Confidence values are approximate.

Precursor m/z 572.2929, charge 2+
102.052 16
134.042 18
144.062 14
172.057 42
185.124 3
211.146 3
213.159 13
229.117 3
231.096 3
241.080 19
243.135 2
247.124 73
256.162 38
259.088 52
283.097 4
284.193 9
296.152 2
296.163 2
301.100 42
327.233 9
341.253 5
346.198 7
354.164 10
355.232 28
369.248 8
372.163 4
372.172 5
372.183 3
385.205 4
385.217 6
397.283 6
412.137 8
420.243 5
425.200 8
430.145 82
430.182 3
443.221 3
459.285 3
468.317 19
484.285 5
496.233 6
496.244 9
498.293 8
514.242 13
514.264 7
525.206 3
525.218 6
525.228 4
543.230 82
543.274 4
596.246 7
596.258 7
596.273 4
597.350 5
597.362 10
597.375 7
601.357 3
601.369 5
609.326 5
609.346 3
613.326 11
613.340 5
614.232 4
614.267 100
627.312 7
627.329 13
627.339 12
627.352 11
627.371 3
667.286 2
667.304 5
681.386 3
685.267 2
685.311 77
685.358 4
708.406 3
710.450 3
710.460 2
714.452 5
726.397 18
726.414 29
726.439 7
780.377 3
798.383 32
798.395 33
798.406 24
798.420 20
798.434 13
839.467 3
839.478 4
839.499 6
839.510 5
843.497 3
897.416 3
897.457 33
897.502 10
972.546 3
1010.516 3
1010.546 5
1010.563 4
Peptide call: none found
Neutral mass: 1142.571 Da

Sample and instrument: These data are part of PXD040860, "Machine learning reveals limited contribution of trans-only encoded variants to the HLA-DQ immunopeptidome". The sample was sourced from Homo sapiens. Experimental condition: run type: fraction series; strain: IHW09023; material: HLA-homozygous B lymphoblastoid cells; medium: RPMI with 15% fetal bovine serum and sodium pyruvate; extract: HLA-DQ-bound peptides (SPVL3 antibody affinity eluate); fraction: RP-HPLC fraction 27. Digestion enzyme: none used. Recorded on TripleTOF 5600.